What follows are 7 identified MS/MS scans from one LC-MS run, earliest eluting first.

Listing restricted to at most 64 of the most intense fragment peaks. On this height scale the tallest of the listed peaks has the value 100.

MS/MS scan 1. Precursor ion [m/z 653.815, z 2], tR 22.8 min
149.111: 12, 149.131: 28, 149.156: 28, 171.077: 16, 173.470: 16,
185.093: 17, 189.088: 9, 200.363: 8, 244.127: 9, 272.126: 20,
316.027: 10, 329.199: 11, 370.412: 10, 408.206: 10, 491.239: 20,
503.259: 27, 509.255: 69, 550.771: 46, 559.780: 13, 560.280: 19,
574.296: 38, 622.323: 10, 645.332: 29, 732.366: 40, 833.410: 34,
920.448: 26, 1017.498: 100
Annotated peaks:
- b2-H2O, 171.077
- int. PS, 185.093
- b2, 189.088
- b3-H2O, 272.126
- y3, 329.199
- y9-H2O^2, 408.206
- y5, 503.259
- y11^2, 509.255
- y12-H2O^2, 550.771
- y12^2, 559.780
- y6, 574.296
- y7, 645.332
- y8, 732.366
- y9, 833.410
- y10, 920.448
- y11, 1017.498
Interpretation: TSTPSTSAASSPGR
Match probability: 99%
Alternatives: n/a
Modifications: none
Organism: Mytilus edulis
Precursor neutral mass: 1305.615 Da

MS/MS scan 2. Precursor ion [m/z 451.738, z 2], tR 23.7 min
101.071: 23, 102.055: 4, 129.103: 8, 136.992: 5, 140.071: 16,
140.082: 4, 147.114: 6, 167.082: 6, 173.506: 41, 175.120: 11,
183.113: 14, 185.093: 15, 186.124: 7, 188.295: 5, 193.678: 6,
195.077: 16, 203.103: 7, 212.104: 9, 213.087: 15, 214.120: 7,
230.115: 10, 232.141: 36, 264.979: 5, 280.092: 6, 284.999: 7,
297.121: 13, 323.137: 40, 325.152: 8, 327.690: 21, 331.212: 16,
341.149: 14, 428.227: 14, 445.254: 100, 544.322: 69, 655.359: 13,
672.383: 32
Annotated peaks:
- imm Q, 101.071
- a1, 102.055
- y1, 175.120
- int. VN-CO, 186.124
- a2, 203.103
- int. TQ-H2O, 212.104
- b2-H2O, 213.087
- int. VN, 214.120
- int. TQ, 230.115
- y2, 232.141
- y3, 331.212
- b3-H2O, 341.149
- y4-NH3, 428.227
- y4, 445.254
- y5, 544.322
- y6-NH3, 655.359
- y6, 672.383
Interpretation: ETQVNVGR
Match probability: 99%
Alternatives: n/a
Modifications: none
Precursor neutral mass: 901.461 Da

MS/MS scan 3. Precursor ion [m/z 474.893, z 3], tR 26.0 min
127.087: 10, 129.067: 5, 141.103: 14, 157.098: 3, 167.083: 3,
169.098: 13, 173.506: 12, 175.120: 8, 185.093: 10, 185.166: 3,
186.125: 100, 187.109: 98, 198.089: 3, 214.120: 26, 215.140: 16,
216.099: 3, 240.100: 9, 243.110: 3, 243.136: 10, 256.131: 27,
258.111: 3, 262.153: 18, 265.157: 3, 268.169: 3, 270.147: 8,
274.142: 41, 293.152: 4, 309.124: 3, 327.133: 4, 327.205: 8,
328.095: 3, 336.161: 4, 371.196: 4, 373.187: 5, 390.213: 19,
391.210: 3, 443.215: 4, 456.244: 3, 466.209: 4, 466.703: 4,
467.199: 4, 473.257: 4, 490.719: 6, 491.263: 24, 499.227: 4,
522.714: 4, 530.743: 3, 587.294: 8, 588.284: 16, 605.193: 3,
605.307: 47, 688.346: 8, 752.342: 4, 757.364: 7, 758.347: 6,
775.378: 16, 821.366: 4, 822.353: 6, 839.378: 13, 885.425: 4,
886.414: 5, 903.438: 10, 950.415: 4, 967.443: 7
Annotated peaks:
- y1, 175.120
- a2, 186.125
- int. QS-H2O, 198.089
- b2, 214.120
- int. IE-CO, 215.140
- int. QS, 216.099
- int. EQ-H2O, 240.100
- int. IE, 243.136
- int. EQ, 258.111
- y2, 262.153
- b3, 327.205
- int. IEQ, 371.196
- y3-NH3, 373.187
- y3, 390.213
- b4, 456.244
- y4-H2O, 473.257
- y4, 491.263
- y5-H2O, 587.294
- y5-NH3, 588.284
- y5, 605.307
- y6-CH4SO, 688.346
- y6, 752.342
- y7-CH4SO, 775.378
- y7-H2O, 821.366
- y7-NH3, 822.353
- y7, 839.378
- y8-CH4SO, 903.438
- y8-NH3, 950.415
- y8, 967.443
Interpretation: NVIEQSM[Oxidation]NTQSR
Match probability: 99%
Alternatives: n/a
Modifications: oxidation on M7
Organism: Mytilus edulis
Precursor neutral mass: 1421.657 Da

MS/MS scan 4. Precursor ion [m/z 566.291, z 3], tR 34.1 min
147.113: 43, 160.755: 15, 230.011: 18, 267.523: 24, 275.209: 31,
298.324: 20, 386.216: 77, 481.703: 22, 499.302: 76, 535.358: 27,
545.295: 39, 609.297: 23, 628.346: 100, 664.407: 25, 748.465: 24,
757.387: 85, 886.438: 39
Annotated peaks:
- y1, 147.113
- y2, 275.209
- b3, 386.216
- b4, 499.302
- y4, 535.358
- b5, 628.346
- y5, 664.407
- b6, 757.387
- b7, 886.438
Interpretation: RQTLEEEM[Oxidation]EFLKK
Match probability: 99%
Alternatives: n/a
Modifications: oxidation on M8
Organism: Mytilus edulis
Precursor neutral mass: 1695.851 Da

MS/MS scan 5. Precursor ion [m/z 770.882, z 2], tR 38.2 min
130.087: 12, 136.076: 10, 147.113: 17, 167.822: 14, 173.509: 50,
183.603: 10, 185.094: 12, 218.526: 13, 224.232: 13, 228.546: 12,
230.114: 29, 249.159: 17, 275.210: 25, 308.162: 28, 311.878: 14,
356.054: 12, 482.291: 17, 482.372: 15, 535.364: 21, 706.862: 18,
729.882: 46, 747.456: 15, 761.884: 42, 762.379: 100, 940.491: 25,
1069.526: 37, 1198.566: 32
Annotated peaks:
- y1-NH3, 130.087
- y1, 147.113
- b2, 230.114
- y2, 275.210
- y4, 535.364
- y11^2, 706.862
- prec-H2O^2, 761.884
- prec-NH3^2, 762.379
- y7, 940.491
- y8, 1069.526
- y9, 1198.566
Interpretation: QTLEEEM[Oxidation]EFLKK
Match probability: 99%
Alternatives: n/a
Modifications: oxidation on M7
Organism: Mytilus edulis
Precursor neutral mass: 1539.749 Da

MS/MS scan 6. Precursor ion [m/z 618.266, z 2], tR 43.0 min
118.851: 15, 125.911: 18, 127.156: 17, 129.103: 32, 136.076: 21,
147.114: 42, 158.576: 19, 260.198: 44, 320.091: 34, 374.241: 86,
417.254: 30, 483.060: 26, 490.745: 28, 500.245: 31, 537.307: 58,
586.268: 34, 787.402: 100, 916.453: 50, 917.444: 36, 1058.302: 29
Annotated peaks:
- y1-H2O, 129.103
- imm Y, 136.076
- y1, 147.114
- y2, 260.198
- b3, 320.091
- y3, 374.241
- y4, 537.307
- prec-CH4SO^2, 586.268
- y6, 787.402
- y7, 916.453
Interpretation: GDM[Oxidation]ESYYNLK
Match probability: 99%
Alternatives: n/a
Modifications: oxidation on M3
Organism: Mytilus edulis
Precursor neutral mass: 1234.517 Da

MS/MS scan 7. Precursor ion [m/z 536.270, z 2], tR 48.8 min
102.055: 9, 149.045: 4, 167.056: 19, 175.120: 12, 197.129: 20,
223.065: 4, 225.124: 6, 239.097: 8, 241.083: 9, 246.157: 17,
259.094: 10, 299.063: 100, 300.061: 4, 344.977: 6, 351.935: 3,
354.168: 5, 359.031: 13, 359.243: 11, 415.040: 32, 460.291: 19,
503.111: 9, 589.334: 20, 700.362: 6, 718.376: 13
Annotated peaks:
- imm E, 102.055
- y1, 175.120
- a2, 197.129
- b2, 225.124
- y2, 246.157
- b3, 354.168
- y3, 359.243
- y4, 460.291
- y5, 589.334
- y6-H2O, 700.362
- y6, 718.376
Interpretation: [Gln->pyro-Glu]-QLEEETLAR
Match probability: 99%
Alternatives: n/a
Modifications: cyclisation to pyroglutamate on the N-terminus
Organism: Mytilus edulis
Precursor neutral mass: 1070.525 Da

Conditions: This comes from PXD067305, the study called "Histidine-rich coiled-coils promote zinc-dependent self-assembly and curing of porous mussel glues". The sample comes from Mytilus edulis. Gel bands reduced with DTT, alkylated with iodoacetic acid, trypsin digested; nano-LC on Acclaim PepMap C18, 3 h 2-35% acetonitrile gradient; Orbitrap Fusion, MS1 120,000 resolution, HCD MS2 at top speed. The peptides result from digestion with trypsin. The mass spectrometer used for acquisition was Orbitrap Fusion.